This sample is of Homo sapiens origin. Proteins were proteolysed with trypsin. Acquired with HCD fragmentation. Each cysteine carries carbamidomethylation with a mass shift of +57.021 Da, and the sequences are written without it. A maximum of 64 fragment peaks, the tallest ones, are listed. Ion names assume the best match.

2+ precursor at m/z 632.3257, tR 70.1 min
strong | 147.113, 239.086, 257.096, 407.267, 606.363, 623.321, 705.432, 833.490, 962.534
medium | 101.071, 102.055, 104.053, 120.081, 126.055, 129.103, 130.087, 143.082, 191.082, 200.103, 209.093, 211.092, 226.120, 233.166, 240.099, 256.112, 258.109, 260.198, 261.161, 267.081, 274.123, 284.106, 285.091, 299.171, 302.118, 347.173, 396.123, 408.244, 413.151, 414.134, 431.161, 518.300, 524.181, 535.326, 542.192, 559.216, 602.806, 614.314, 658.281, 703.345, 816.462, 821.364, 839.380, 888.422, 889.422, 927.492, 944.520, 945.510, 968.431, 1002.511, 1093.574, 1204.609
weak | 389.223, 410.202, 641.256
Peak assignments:
- 147.113: y1
- 260.198: y2
- 407.267: y3
- 535.326: y4
- 606.363: y5
- 705.432: y6
- 833.490: y7
- 962.534: y8
- 1093.574: y9
- 302.118: b2
- 431.161: b3
- 559.216: b4
- 129.103: y1-H2O
- 130.087: y1-NH3
- 518.300: y4-NH3
- 816.462: y7-NH3
- 944.520: y8-H2O
- 945.510: y8-NH3
- 284.106: b2-H2O
- 285.091: b2-NH3
- 413.151: b3-H2O
- 414.134: b3-NH3
- 542.192: b4-NH3
- 641.256: b5-NH3
- 839.380: b7-H2O
- 143.082: a1
- 274.123: a2
- 623.321: p-H2O^2
- 200.103: int. AQ
- 233.166: int. FL-CO
- 240.099: int. EQ-H2O
- 258.109: int. EQ
- 261.161: int. FL
- 299.171: int. QVA
- 347.173: int. AQF
- 389.223: int. QFL
- 101.071: imm Q
- 102.055: imm E
- 104.053: imm M
- 120.081: imm F
Sequence: (ac)-QMEQVAQFLK 99%
Modifications: acetylation on the N-terminus; Cleavages seen: 9 of 9; Protein match: Transgelin (TAGLN, Q01995); Location: 90-99; Observed mass: 1262.637 Da; Residues whose order the peaks leave open: none